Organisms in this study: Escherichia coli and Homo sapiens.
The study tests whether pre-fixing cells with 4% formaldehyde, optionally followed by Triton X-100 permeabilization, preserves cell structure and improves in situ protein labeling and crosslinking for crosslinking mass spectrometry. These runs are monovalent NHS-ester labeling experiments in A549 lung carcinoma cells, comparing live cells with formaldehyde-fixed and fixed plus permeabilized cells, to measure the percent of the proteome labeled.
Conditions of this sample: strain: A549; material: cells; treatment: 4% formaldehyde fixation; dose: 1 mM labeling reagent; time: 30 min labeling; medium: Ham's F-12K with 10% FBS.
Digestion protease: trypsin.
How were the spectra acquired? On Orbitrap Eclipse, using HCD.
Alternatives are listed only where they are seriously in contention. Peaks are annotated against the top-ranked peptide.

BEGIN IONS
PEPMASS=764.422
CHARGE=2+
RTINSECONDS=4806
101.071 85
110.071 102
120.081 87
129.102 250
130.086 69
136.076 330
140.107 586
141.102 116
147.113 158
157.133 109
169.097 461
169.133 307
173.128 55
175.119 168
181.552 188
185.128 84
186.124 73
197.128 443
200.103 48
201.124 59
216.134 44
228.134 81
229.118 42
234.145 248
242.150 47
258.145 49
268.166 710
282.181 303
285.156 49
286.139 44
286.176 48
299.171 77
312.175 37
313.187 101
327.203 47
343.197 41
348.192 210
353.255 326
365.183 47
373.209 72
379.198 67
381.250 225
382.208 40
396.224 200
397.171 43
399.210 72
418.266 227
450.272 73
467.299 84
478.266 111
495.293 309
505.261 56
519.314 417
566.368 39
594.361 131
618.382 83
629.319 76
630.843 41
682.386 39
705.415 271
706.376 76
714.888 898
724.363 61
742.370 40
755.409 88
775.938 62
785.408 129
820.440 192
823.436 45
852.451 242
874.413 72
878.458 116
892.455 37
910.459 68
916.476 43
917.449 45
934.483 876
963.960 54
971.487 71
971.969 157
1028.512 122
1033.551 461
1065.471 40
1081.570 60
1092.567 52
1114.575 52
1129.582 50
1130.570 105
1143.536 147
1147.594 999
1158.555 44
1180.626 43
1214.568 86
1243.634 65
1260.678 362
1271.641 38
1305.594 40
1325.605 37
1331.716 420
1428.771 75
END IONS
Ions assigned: y10 = 1147.594; y13++ = 714.888; y8 = 934.483; b3 = 268.166; int(PA) = 169.097; y9 = 1033.551; b2 = 197.128; y12 = 1331.716; y4 = 519.314; y11 = 1260.678; a4 = 353.255; b5 = 495.293; a2 = 169.133; int(PAI) = 282.181; y6 = 705.415; y1-H2O = 129.102; y2 = 234.145; y3 = 418.266; b4 = 381.250; int(PAIN) = 396.224; y7 = 820.440; y1 = 147.113; b6 = 594.361; int(PA-CO) = 141.102; b5-NH3 = 478.266; int(AI-CO) = 157.133; y10-NH3 = 1130.570; int(AI) = 185.128; a5 = 467.299; y5 = 618.382; int(IN) = 228.134; int(AIN) = 299.171; y13-NH3++ = 706.376; y13 = 1428.771; int(TK(+56.03)S) = 373.209; y1-NH3 = 130.086; b9 = 910.459; int(VT) = 201.124; int(VT-CO) = 173.128; b11-H2O = 1092.567; y10-H2O = 1129.582; int(TK(+56.03)) = 286.176; int(INV) = 327.203; y8-NH3 = 917.449; b8 = 823.436; y2-H2O = 216.134; y8-H2O = 916.476; y11++ = 630.843; a6 = 566.368; b9-H2O = 892.455
Hits:
* VPAINVNDSVTK(+56.03)SK (fairly confident, 90%)
Mods: propionylation on K12
Formula: C66H114N18O23
Bond coverage: 13 of 13
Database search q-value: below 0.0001
Precursor neutral mass: 1526.829 Da
Order taken from the database: none